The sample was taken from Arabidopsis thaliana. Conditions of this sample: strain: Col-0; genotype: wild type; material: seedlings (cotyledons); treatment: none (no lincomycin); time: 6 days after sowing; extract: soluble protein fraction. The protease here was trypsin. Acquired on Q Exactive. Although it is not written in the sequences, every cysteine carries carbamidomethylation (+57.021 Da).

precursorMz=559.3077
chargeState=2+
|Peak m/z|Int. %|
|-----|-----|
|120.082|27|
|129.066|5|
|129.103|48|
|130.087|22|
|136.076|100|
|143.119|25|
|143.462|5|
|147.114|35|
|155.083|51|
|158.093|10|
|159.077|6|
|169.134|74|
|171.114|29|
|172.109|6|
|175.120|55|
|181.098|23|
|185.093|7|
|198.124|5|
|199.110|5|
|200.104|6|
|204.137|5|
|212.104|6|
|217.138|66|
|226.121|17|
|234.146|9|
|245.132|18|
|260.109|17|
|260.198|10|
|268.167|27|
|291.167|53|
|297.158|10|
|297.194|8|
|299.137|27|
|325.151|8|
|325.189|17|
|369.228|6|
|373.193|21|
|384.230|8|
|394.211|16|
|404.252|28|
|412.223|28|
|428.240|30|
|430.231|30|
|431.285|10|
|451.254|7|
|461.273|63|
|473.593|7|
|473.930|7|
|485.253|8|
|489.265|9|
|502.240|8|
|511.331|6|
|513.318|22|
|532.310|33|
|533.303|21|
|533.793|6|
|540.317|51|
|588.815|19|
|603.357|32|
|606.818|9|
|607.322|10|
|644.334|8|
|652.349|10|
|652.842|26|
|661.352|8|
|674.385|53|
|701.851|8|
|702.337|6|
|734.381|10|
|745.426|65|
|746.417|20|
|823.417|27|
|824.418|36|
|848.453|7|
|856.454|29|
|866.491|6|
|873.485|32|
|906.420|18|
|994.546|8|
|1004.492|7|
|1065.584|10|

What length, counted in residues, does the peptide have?
The peptide has 11 residues.

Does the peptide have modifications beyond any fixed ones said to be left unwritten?
No, there is none to report.

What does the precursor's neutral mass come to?
Take the m/z, subtract 1.00728, multiply what remains by 2, and you get 1116.601 Da.

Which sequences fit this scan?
{"IMQAAAASNLK": "high"}

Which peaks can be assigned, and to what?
{"a_2+": 217.138, "y_8+": 745.426, "y_4+": 461.273, "y_7+": 674.385, "y_1-H2O+": 129.103, "y_1+": 147.114, "y_5+": 532.310, "y_9+": 873.485, "y_6+": 603.357, "y_9-H2O++": 428.240, "y_9-NH3+": 856.454, "y_1-NH3+": 130.087, "b_3+": 373.193, "b_2+": 245.132, "y_2+": 260.198}

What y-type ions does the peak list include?
y1, y2, y4, y5, y6, y7, y8 and y9.

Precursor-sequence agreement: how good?
From the calculated m/z, 559.3053, an error of +4.2 ppm follows.